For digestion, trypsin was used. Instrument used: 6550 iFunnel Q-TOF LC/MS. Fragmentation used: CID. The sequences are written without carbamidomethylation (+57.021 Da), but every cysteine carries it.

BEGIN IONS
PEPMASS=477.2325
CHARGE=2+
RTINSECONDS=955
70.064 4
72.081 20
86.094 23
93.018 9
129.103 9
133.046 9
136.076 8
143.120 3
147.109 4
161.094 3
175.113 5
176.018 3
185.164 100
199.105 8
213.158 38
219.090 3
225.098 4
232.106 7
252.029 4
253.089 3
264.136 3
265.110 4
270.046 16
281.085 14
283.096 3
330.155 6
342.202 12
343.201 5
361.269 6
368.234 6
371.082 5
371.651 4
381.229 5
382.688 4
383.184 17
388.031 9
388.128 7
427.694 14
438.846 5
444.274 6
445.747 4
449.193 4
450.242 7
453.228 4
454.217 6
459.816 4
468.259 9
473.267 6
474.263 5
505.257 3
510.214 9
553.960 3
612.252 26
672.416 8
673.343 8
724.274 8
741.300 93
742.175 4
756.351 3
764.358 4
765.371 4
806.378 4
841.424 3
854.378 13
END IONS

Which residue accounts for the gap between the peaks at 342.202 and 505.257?
A residue mass of 163.063, that of tyrosine (Y), matches the observed gap of 163.055.

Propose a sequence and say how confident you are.
VIEYCNR 90%

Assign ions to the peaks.
185.164 a(2)+; 741.300 y(5)+; 213.158 b(2)+; 612.252 y(4)+; 86.094 L/I immonium; 72.081 V immonium; 427.694 y(6)++; 854.378 y(6)+; 342.202 b(3)+; 724.274 y(5)-NH3+; 136.076 Y immonium; 449.193 y(3)+; 505.257 b(4)+

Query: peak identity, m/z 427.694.
Peak at m/z 427.694, assigned y(6)++: the last 6 residues (IEYCNR), charge 2+.

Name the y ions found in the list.
y3, y4, y5 and y6.